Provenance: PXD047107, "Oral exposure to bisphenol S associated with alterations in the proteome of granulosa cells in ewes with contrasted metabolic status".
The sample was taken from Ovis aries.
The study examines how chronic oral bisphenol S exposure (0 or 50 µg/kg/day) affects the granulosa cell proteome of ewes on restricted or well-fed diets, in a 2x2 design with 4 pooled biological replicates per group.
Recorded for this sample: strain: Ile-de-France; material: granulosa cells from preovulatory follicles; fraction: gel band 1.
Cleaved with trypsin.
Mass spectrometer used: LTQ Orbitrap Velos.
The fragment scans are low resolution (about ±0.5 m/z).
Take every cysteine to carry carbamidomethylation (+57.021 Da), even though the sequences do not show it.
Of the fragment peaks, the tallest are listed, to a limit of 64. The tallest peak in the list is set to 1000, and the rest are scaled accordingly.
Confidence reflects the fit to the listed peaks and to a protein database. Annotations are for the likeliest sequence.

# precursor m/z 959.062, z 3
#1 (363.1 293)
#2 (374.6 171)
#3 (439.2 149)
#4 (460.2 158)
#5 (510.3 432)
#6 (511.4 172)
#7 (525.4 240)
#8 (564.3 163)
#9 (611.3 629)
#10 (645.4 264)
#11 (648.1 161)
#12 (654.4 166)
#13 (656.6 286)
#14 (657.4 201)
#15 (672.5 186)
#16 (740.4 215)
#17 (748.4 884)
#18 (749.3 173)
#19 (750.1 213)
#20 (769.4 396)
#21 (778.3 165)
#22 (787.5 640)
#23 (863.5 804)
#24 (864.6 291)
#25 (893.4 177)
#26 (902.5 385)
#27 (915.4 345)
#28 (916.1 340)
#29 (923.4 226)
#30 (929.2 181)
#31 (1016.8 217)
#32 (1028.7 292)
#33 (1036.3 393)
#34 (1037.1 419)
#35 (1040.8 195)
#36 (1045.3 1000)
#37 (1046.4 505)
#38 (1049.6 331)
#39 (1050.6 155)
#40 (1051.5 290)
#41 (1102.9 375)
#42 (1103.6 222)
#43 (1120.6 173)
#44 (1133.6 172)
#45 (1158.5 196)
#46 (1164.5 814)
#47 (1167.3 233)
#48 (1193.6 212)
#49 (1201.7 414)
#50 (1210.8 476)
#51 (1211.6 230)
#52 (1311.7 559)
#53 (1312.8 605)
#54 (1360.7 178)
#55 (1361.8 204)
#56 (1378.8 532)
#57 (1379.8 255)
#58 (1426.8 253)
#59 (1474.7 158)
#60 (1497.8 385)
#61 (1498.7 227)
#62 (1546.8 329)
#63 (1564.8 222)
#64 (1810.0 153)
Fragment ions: [(363.1, "y3"), (510.3, "y4"), (611.3, "y5"), (748.4, "y6"), (863.5, "y7"), (1049.6, "y8"), (1164.5, "y9"), (1311.7, "y10"), (656.6, "y10++"), (1426.8, "y11"), (1497.8, "y12"), (915.4, "y15++"), (1016.8, "y17++"), (1045.3, "y18++"), (1102.9, "y19++"), (1167.3, "y20++"), (1210.8, "y21++"), (672.5, "b6"), (787.5, "b7"), (1378.8, "b13"), (1564.8, "b15"), (740.4, "y12-H2O++"), (439.2, "b4-NH3"), (654.4, "b6-H2O"), (769.4, "b7-H2O"), (1028.7, "b10-H2O"), (1360.7, "b13-H2O"), (525.4, "b5-H2O or y8++"), (511.4, "y4 13C"), (864.6, "y7 13C"), (1050.6, "y8 13C"), (1379.8, "b13 13C"), (1498.7, "y12 13C")]
Proposed sequence: EVVKSEDGSDCGDADFDWDHTFSTR (99%)
PTMs: only the fixed ones
Formula: C120H171N33O48S
Share of listed intensity explained: 62%
Bond coverage: 16 of 24
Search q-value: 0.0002
Order not fixed by the main ion series: E1-K4, S9-D10, C11-D13, S23-R25